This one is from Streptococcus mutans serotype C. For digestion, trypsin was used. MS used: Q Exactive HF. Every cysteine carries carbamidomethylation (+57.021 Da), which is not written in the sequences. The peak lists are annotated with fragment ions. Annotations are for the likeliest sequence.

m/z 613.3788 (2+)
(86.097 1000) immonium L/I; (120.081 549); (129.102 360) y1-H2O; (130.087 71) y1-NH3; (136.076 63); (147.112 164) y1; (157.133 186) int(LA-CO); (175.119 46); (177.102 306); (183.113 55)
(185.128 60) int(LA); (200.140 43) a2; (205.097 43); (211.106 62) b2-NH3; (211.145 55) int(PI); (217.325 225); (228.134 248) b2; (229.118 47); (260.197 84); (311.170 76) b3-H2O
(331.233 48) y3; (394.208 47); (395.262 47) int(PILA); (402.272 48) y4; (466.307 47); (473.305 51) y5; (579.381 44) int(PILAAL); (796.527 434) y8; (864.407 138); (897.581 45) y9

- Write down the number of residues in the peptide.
  12 amino acid residues.

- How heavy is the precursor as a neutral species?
  The m/z less the proton mass (1.00728), all multiplied by 2, is 1224.743 Da.

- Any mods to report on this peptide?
  No, none to report.

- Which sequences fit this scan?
  INTTPILAALAK
ID confidence: very strong, 99%